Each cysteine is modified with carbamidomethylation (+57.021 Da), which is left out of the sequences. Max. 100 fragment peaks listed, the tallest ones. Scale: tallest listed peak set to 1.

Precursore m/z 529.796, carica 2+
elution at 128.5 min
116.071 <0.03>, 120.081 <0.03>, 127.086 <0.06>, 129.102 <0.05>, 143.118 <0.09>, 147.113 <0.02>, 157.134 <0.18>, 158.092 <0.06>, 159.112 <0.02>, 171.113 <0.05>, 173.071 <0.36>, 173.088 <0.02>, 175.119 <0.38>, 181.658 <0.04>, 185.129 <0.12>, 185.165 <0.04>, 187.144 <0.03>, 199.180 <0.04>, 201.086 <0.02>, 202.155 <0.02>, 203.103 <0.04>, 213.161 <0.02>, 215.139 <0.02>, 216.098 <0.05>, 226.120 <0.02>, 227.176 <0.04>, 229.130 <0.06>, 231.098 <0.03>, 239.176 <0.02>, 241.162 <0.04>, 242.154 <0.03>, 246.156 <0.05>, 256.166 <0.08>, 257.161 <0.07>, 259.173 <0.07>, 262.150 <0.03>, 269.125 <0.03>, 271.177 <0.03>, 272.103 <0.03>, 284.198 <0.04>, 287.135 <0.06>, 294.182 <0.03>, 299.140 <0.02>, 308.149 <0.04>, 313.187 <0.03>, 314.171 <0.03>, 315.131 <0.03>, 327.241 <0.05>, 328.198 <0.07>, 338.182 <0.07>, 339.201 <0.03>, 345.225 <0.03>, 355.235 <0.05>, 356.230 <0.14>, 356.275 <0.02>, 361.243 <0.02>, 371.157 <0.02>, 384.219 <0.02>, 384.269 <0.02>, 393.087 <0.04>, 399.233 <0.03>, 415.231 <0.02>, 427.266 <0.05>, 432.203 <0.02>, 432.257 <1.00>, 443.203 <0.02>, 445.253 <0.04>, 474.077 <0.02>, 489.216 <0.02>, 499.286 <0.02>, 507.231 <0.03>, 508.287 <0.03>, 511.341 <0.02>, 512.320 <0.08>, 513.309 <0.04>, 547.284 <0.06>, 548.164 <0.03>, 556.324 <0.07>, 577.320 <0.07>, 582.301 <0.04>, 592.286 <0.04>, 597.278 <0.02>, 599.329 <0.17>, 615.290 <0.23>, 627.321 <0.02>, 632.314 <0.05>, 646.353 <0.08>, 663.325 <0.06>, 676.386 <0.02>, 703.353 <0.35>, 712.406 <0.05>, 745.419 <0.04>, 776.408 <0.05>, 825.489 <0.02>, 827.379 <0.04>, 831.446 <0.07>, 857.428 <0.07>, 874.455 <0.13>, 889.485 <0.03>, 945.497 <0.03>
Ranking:
1) IAEVVSGIDR - confident, 99%
Elemental formula: C45H79N13O16 | Calculated mass: 1057.5768 Da | Cleavages seen: 7 of 9 | Organism: Mycobacterium tuberculosis | Measured neutral mass: 1057.577 Da
What each peak is: a2 157.13, y1-NH3 158.09, y1 175.12, b2 185.13, b3 314.17, y5 547.28, b6 599.33, y6 646.35, y7 745.42, y8-NH3 857.43, y8 874.46, y9 945.50

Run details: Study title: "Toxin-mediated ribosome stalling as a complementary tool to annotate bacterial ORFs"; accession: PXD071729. Sampled organism(s): Mycobacterium tuberculosis H37Rv. Proteins were subjected to digestion with trypsin. The measurements were made on Orbitrap Eclipse.